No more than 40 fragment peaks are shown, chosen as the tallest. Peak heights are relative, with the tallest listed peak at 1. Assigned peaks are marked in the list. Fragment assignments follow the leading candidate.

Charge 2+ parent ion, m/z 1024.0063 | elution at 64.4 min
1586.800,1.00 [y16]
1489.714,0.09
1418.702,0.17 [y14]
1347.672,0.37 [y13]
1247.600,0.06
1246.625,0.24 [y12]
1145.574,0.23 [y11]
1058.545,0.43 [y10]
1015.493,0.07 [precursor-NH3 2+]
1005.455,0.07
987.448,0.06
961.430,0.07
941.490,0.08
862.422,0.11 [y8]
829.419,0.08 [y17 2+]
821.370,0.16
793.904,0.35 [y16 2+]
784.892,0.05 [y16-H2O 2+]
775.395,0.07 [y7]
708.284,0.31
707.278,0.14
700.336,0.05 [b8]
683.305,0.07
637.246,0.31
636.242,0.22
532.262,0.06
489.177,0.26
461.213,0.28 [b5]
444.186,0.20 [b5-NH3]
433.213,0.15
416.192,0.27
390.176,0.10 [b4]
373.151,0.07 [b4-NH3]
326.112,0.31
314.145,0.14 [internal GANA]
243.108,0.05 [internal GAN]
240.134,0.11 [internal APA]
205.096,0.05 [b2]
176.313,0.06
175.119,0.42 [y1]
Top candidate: FGANAPAATTSPVSSGVVEER - 99%
Calculated monoisotopic mass: 2046.0018 Da; Error: -1.8 ppm; Intensity explained: 63%; Bonds covered: 11 of 20; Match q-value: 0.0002; Species: Marchantia polymorpha; Precursor neutral mass: 2045.998 Da; Residues the ladder does not order: F1-G2, A3-N4, P6-A7, P12-V13, S15-E20

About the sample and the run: The biological material was derived from Marchantia polymorpha. Sample details: run type: fraction series; material: thallus with rhizoids; pooled conditions: Tak-1, Tak-2, Mpfer-1, Mpmri-1; extract: strong cation exchange fractionation; fraction: SCX fraction 5. Cleavage enzyme: trypsin. How were the spectra acquired? On Q Exactive Plus, using HCD.